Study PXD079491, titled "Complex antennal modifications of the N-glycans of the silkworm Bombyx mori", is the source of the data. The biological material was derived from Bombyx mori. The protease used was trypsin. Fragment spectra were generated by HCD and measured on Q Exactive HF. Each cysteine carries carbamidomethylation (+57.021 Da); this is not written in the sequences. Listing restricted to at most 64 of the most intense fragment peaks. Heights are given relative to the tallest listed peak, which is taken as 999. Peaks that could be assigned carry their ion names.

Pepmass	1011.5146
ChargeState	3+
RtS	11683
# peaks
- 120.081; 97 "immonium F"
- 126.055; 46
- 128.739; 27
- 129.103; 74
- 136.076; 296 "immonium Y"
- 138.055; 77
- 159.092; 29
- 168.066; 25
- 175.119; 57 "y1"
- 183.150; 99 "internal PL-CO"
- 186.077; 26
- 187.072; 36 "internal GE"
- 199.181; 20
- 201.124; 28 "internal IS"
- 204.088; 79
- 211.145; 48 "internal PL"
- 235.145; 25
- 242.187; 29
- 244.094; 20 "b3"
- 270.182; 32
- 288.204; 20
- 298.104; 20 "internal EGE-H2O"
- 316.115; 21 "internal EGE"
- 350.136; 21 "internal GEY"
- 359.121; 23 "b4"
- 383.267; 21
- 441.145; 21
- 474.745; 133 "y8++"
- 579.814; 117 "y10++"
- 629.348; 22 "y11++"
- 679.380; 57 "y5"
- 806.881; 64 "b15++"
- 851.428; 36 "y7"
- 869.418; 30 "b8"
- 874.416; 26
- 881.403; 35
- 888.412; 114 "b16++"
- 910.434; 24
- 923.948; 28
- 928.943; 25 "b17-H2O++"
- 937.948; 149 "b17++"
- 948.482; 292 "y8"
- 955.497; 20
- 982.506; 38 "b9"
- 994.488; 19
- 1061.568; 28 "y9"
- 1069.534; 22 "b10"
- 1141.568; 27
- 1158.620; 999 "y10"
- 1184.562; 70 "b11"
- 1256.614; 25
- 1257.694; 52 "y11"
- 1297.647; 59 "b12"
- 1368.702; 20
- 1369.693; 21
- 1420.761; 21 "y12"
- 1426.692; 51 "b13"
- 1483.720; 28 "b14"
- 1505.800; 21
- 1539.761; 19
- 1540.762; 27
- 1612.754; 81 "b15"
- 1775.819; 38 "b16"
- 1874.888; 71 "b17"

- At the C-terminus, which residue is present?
  R (arginine).

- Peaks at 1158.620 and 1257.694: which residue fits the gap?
  The two peaks differ by 99.074; this matches valine (V), residue mass 99.068.

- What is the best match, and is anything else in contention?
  {"GGEDIFLHISDIEGEYVPLPGDEVIYR": "confident"}

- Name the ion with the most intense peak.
  m/z 1158.620 is due to y10, that is, the last 10 residues (PLPGDEVIYR), charge 1+.

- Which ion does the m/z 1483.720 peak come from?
  The peak at m/z 1483.720 belongs to b14, i.e. the first 14 residues (GGEDIFLHISDIEG), charge 1+.